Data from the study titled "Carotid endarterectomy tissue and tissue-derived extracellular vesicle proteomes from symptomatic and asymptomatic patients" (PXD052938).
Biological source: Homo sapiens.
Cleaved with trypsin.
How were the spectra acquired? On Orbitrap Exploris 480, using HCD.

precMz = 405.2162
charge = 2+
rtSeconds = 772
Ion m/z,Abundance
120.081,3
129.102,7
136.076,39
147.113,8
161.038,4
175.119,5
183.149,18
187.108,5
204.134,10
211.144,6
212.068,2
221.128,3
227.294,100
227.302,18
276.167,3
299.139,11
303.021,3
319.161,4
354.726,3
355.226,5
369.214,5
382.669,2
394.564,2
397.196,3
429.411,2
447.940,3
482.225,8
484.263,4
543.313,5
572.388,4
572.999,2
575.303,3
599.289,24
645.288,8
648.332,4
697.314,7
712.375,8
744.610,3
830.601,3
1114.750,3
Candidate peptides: {"PIDAHTR": "98%"}
Mods: none
Calculated monoisotopic mass: 808.4192 Da
Mass error: -1.6 ppm
Bonds covered: 5 of 6
Organism: Homo sapiens
Fragment assignments: 175.119 (y1), 183.149 (a2), 211.144 (b2), 276.167 (y2), 484.263 (y4), 599.289 (y5), 712.375 (y6)